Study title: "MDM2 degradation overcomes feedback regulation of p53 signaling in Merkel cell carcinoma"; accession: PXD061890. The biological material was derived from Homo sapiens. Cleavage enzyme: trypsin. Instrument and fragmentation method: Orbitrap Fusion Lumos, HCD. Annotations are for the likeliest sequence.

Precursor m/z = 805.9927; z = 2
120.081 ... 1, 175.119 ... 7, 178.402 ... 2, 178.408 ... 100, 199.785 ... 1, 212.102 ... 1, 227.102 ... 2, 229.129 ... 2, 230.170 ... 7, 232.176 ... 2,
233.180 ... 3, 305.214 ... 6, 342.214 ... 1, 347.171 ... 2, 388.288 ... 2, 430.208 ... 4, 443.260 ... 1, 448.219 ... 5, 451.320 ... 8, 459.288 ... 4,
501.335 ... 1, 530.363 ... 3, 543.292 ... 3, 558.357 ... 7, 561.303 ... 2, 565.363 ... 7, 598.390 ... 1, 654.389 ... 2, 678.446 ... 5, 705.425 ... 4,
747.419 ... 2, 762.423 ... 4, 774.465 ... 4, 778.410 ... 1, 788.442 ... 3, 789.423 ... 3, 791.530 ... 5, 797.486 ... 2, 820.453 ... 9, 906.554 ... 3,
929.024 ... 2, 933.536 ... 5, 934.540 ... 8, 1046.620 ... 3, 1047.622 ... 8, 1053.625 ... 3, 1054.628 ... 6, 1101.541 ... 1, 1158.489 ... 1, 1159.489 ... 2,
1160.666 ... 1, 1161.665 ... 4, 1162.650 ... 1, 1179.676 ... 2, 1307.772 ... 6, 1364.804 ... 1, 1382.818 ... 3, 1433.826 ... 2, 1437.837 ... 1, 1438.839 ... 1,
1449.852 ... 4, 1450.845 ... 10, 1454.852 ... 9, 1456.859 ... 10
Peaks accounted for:
y1+: 451.320
y2+: 565.363
y3+: 678.446
y4+: 791.530
y5+: 906.554
y6+: 1053.625
b2+: 459.288
b3+: 558.357
b4+: 705.425
b5+: 820.453
b6+: 933.536
b7+: 1046.620
b8+: 1160.666
a3+: 530.363
parent-NH3++: 797.486
imm. F: 120.081
tag ion: 305.214
Call: (+304.21)-PGVFDLINK(+304.21) - confident, 99%
Calculated monoisotopic mass: 1609.9689 Da
Precursor error: +1.2 ppm
Matched intensity: 24%
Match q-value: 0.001
Protein: Enoyl-CoA delta isomerase 2 (ECI2, O75521)
Location: 82-90
Species: Homo sapiens
Observed mass: 1609.971 Da